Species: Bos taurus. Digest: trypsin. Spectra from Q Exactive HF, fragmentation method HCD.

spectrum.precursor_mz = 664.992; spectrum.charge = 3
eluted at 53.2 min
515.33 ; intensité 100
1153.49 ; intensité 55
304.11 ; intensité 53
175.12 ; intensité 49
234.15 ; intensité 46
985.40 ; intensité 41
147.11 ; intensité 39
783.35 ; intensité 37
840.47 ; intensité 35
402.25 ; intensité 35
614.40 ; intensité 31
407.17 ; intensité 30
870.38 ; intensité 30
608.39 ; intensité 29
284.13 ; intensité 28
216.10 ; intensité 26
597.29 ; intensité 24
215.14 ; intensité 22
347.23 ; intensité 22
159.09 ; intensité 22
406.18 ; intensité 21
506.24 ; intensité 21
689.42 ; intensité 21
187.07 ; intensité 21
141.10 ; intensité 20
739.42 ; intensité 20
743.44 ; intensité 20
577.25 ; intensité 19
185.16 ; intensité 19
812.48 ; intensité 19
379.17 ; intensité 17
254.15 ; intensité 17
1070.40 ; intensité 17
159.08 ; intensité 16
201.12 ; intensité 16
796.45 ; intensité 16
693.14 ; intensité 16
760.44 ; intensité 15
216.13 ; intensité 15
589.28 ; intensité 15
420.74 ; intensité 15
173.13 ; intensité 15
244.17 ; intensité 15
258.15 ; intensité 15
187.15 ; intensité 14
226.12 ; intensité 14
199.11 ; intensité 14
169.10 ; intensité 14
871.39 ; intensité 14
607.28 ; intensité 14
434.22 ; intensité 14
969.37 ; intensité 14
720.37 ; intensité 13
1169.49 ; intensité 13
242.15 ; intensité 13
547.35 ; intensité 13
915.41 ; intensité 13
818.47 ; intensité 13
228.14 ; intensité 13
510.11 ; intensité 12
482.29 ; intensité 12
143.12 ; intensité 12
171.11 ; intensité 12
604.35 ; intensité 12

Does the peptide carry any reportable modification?
Modified: yes (carbamidomethylation on C16).

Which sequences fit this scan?
LRLPQMTPADSGEYVC[Carbamidomethyl]R
Conf.: 0.99
Next best: n/a

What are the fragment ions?
175.12 [y1], 434.22 [y3], 597.29 [y4], 783.35 [y6], 870.38 [y7], 985.40 [y8], 1153.49 [y10], 577.25 [y10(2+)], 608.39 [b5], 739.42 [b6], 840.47 [b7], 420.74 [b7(2+)], 812.48 [a7], 284.13 [internal PAD]

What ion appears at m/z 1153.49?
That's y10 at m/z 1153.49, in other words the last 10 residues (PADSGEYVCR), charge 1+.

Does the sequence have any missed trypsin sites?
It contains 1, located after R2.

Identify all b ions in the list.
b5, b6 and b7.